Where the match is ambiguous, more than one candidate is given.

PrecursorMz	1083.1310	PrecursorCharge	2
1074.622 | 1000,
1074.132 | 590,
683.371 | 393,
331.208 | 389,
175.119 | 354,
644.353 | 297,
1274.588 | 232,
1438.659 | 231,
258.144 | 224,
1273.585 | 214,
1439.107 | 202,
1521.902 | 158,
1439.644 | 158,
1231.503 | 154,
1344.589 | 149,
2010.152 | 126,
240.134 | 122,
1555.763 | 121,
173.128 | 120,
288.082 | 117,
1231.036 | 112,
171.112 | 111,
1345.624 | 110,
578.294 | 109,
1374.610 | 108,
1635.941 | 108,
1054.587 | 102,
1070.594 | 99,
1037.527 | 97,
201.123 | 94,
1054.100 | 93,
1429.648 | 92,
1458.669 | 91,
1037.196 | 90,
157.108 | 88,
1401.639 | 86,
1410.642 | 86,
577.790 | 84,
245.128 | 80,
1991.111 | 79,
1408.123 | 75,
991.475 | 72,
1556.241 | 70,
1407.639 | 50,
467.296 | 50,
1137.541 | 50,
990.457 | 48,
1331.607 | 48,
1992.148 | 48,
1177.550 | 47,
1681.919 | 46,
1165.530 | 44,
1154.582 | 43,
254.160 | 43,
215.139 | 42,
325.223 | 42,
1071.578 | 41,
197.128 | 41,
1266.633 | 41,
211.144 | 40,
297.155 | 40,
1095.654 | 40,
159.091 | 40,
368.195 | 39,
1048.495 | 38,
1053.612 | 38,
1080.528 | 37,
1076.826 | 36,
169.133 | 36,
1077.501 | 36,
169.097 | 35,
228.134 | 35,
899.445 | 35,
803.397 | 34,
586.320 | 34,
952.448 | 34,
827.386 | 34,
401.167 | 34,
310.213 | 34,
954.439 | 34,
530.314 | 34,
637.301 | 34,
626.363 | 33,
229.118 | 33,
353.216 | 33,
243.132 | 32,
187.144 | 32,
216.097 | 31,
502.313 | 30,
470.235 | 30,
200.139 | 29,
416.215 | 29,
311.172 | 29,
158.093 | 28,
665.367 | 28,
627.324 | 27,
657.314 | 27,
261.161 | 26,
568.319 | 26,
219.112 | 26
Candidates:
- RPYIPLILEAILEC[Carbamidomethyl]PVLR (prob. 90%)
Molecular formula: C101H169N25O25S
Theoretical neutral mass: 2164.2442 Da
Bonds covered: 6 of 17
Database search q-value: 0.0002
Order taken from the database: R1-P2, Y3-I4, P5-E9, A10-E13, P15-L17
Explained peaks: y1 at 175.119, y5 at 644.353, y9 at 1070.594, y14 at 1635.941, b2 at 254.160, b4 at 530.314, b9 at 1095.654, b13 at 1521.902, b14 at 1681.919, b17 at 1991.111, y1-H2O at 157.108, y1-NH3 at 158.093, y4-NH3 at 467.296, y5-NH3 at 627.324, y17-NH3 at 1992.148, a4 at 502.313, p-H2O++ at 1074.132, p-NH3++ at 1074.622, internal-PVL at 310.213

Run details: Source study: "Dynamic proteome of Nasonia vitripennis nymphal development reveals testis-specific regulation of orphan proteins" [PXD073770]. The sample was sourced from Nasonia vitripennis. Proteomic profiling of heads, legs and testes of Nasonia vitripennis males across four successive pupal stages (white, red-eyed white, bicolor, black nymph), with a focus on testis differentiation. Each tissue and stage was sampled as three independent pools of 64 wasps. Enzymatic digestion was performed using trypsin. The experiment used Q Exactive HF as its mass spectrometer.